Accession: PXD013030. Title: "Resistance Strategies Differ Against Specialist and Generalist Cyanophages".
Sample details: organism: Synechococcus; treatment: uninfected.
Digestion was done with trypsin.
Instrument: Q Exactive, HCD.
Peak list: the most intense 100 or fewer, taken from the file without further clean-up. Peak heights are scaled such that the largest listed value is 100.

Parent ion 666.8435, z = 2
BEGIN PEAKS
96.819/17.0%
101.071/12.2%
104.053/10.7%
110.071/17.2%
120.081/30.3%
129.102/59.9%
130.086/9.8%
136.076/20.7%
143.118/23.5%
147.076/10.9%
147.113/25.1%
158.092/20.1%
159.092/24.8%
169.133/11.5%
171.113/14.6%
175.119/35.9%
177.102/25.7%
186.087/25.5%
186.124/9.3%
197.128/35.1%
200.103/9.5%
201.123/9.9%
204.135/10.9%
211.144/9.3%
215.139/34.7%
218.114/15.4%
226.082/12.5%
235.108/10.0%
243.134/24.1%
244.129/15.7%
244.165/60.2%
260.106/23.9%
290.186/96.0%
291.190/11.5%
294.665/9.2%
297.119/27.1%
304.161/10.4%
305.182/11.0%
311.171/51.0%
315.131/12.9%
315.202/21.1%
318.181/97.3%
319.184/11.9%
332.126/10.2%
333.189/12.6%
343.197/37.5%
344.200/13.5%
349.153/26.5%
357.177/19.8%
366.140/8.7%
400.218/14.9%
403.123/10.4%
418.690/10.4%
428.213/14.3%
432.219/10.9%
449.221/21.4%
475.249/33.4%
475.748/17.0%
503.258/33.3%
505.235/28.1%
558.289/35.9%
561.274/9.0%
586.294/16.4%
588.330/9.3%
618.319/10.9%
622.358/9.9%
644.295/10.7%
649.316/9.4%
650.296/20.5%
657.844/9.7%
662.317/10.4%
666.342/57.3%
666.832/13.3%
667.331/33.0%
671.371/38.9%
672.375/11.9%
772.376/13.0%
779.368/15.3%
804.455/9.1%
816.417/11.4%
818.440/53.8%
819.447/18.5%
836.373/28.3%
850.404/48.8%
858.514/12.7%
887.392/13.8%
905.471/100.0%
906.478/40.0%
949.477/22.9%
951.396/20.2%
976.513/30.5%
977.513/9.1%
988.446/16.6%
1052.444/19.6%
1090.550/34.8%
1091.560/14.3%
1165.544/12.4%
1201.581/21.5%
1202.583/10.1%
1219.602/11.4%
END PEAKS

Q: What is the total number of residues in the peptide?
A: 12 residues long.

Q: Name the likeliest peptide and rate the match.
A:
  LT(+27.99)NASFINEAPK 85%
  (+27.99)-LTNASFINEAPK 5%
The fragments leave the site open.

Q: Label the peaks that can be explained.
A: 147.11 (y1 +K), 244.17 (y2 +P), 315.20 (y3 +A), 558.29 (y5 +NE), 671.37 (y6 +I), 818.44 (y7 +F), 905.47 (y8 +S), 976.51 (y9 +A), 1090.55 (y10 +N), 1219.60 (y11 +T(+27.99)), 243.13 (b2 +LT(+27.99)), 357.18 (b3 +N), 428.21 (b4 +A), 662.32 (b6 +SF), 129.10 (y1-H2O), 130.09 (y1-NH3), 1201.58 (y11-H2O), 215.14 (a2), 400.22 (a4), 297.12 (int(T(+27.99)NA-H2O)), 315.13 (int(T(+27.99)NA)), 120.08 (immonium F), 672.38 (y6 13C), 819.45 (y7 13C), 906.48 (y8 13C), 977.51 (y9 13C), 1091.56 (y10 13C), 1202.58 (y11-H2O 13C)

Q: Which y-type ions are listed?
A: y1, y2, y3, y5, y6, y7, y8, y9, y10 and y11.

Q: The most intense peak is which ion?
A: The ion observed at m/z 905.471 is y8. It represents the last 8 residues (SFINEAPK), charge 1+.

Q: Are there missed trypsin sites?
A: None were missed.